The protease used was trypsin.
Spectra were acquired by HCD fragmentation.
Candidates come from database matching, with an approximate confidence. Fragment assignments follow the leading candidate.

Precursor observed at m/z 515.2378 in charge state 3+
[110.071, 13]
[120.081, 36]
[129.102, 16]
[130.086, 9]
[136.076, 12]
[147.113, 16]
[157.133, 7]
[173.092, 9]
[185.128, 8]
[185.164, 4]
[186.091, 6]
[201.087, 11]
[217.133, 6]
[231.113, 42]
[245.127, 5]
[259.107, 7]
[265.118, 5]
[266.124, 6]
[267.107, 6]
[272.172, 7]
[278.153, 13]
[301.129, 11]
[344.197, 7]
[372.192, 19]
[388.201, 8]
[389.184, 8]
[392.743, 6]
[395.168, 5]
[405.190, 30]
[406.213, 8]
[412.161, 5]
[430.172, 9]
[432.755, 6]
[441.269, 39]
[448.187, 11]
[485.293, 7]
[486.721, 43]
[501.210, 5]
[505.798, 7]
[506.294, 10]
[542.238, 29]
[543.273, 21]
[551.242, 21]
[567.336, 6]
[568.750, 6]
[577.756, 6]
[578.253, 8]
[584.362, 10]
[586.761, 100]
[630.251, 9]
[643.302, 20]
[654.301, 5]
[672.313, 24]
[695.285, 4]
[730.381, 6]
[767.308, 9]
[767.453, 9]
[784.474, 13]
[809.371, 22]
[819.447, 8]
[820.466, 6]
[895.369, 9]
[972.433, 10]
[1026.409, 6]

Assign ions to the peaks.
y1 +K at 147.113 | y2 +M at 278.153 | y3 +Q at 406.213 | y4 +H at 543.273 | y5 +E at 672.313 | y6 +H at 809.371 | y6++ at 405.190 | y7 +Y at 972.433 | y7++ at 486.721 | y8++ +E at 551.242 | y9++ +A at 586.761 | y10++ +L at 643.302 | b2 +(pyro)-QF at 259.107 | b3 +L at 372.192 | y1-H2O at 129.102 | y1-NH3 at 130.086 | y3-H2O at 388.201 | y3-NH3 at 389.184 | y5-H2O at 654.301 | y8-H2O++ at 542.238 | y9-H2O++ at 577.756 | y9-NH3++ at 578.253 | a2 at 231.113 | a3 at 344.197 | LA-CO internal at 157.133 | AE-CO internal at 173.092 | LA internal at 185.128 | AE internal at 201.087 | HQ internal at 266.124 | HE internal at 267.107 | YH internal at 301.129 | EHQ internal at 395.168 | EYH-H2O internal at 412.161 | EYH internal at 430.172 | AEYH internal at 501.210 | immonium H at 110.071 | immonium F at 120.081 | immonium Y at 136.076

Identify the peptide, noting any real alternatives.
1) (pyro)-QFLAEYHEHQMK [99%]